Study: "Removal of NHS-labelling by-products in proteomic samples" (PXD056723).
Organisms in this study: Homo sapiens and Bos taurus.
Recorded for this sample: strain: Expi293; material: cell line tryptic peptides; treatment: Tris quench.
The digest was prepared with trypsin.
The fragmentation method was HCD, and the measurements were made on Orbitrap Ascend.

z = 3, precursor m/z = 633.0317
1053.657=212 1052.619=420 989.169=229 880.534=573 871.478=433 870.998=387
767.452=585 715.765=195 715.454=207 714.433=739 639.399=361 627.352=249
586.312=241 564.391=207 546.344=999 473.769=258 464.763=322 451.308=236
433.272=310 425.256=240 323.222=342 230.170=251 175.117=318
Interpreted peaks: 175.117 is y1 +R, 425.256 is y3 +HL, 639.399 is y5 +TL, 767.452 is y6 +Q, 880.534 is y7 +L, 1052.619 is y9 +TA, 433.272 is b1 +(tmtpro)-Q, 714.433 is b4 +LPA, 627.352 is prec-NH3^3
Top hit: (tmtpro)-QLPAMTALQTLHLR
Confidence: high
Elemental formula: C78[13C]7H146N22[15N]2O22S
Monoisotopic mass: 1896.0940 Da
Backbone bonds with an ion: 8 of 13
Protein: Protein flightless-1 homolog (FLII, Q13045)
Location: 193-206
Taxon: Homo sapiens
Precursor neutral mass: 1896.073 Da
Residues the ladder does not order: L2-A4, T6-A7, T10-L11, H12-L13